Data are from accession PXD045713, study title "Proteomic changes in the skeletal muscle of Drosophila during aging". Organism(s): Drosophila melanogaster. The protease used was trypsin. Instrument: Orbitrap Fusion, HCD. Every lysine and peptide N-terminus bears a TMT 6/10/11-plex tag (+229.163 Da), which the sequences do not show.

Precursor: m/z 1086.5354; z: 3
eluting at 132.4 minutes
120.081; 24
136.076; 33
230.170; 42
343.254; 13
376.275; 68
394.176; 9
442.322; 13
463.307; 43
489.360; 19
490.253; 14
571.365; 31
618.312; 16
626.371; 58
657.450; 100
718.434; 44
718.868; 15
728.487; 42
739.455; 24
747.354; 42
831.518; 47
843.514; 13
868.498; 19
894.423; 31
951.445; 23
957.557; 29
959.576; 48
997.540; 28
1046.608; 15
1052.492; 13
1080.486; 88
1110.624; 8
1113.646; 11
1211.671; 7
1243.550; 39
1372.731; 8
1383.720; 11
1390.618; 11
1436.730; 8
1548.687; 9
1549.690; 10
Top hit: MEQEFGEYFTGVVQGDTIEEIYSK
Reliability: 0.99
Alternatives: none
Mods: only the fixed ones
Error: -1.5 ppm
Explained intensity: 59%
Backbone bonds with an ion: 18 of 23
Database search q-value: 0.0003
Interpreted peaks: F immonium 120.081, Y immonium 136.076, intact tag 230.170, y1 376.275, y2 463.307, b2 490.253, b3 618.312, y3 626.371, y4 739.455, b4 747.354, y5 868.498, b5 894.423, b6 951.445, y6 997.540, a7 1052.492, b7 1080.486, y7 1110.624, y8 1211.671, b8 1243.550, y10 1383.720, b9 1390.618, b11 1548.687, b11 M+1 1549.690